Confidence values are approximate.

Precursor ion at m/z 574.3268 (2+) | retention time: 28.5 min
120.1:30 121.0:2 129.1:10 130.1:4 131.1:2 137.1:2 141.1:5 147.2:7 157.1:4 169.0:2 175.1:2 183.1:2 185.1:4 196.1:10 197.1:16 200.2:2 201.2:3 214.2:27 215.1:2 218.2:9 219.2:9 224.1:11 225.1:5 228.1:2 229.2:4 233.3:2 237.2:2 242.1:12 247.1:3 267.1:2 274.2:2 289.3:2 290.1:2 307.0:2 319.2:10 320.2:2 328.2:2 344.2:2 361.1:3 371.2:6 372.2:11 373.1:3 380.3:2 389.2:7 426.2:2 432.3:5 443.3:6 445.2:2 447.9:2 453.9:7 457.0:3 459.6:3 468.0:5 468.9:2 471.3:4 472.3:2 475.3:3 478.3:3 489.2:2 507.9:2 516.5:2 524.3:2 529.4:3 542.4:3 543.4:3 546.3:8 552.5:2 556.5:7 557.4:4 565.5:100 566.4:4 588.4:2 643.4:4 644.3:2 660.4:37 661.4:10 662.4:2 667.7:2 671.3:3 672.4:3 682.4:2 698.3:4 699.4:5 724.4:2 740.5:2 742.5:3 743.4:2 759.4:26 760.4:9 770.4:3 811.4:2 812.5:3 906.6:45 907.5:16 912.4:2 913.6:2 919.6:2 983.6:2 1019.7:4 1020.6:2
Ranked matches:
- QLFVNNITAK | very strong
Modified residues: none; Chemical formula: C52H86N14O15; Monoisotopic mass: 1146.6397 Da; Precursor mass error: -0.6 ppm; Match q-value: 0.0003; From protein: Polypeptide-transport-associated domain protein FtsQ-type (Ccel_2067, B8I3Y0); Residues: 250-259; Taxon: Ruminiclostridium cellulolyticum; Stretches of unproven order: none
Fragment assignments: 120.1 is F immonium | 129.1 is y1-H2O | 147.2 is y1 | 200.2 is y2-H2O | 201.2 is y2-NH3 | 214.2 is a2 | 218.2 is y2 | 224.1 is b2-H2O | 242.1 is b2 | 319.2 is y3 | 371.2 is b3-H2O | 372.2 is b3-NH3 | 373.1 is b3-NH3 isotope | 389.2 is b3 | 432.3 is y4 | 471.3 is b4-NH3 | 546.3 is y5 | 565.5 is parent-H2O 2+ | 643.4 is y6-NH3 | 644.3 is y6-NH3 isotope | 660.4 is y6 | 661.4 is y6 isotope | 698.3 is b6-H2O | 699.4 is b6-NH3 | 742.5 is y7-NH3 | 759.4 is y7 | 760.4 is y7 isotope | 811.4 is b7-H2O | 812.5 is b7-NH3 | 906.6 is y8 | 907.5 is y8 isotope | 983.6 is b9-H2O | 1019.7 is y9 | 1020.6 is y9 isotope

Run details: Cell pellets lysed in SDS/DTT buffer at 60 °C, TCA/acetone precipitation, filter-aided sample preparation with Trypsin/LysC digestion; 2D-LC-MS/MS, label-free, on an Orbitrap instrument. Conditions of this sample: organism: Ruminiclostridium cellulolyticum + Desulfovibrio vulgaris + Methanospirillum hungatei + Methanosaeta concilii; strain: H10 + Hildenborough + JF-1 + GP6; material: cells (quad-culture cell pellet); medium: modified VM medium with 10 g/L cellulose. Cleavage enzyme: trypsin. MS instrument: LTQ Orbitrap Elite | fragmentation: HCD. Fragment m/z values are accurate only to about 0.5.